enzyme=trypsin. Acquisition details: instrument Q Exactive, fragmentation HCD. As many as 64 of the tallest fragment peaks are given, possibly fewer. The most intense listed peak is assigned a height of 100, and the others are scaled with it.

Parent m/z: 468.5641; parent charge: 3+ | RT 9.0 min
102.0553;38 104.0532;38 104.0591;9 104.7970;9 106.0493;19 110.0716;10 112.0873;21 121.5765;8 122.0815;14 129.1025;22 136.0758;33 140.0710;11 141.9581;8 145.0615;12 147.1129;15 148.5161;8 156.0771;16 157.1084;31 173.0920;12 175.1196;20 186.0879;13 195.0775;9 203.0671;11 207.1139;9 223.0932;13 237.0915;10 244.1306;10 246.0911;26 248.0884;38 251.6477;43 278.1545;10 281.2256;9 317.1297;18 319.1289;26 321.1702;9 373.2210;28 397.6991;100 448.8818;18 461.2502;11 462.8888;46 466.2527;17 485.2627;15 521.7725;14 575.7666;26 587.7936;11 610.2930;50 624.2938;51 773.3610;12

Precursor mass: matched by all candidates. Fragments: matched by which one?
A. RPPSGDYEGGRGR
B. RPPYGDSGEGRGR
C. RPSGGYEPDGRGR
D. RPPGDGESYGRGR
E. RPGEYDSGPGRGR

The answer is A. Matched b and y fragment ions: 7 for A, 4 for B, 3 for C, 3 for D and 3 for E.

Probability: 0.99
Fragment ions: {"102.0553": "Imm-E", "112.0873": "Imm-R-NH3", "136.0758": "Imm-Y", "157.1084": "y1-H2O", "175.1196": "y1", "251.6477": "y5^2", "397.6991": "y7^2", "462.8888": "precursor-NH3^3", "485.2627": "y5-NH3", "575.7666": "y11^2", "610.2930": "b6", "624.2938": "y12^2", "773.3610": "b7"}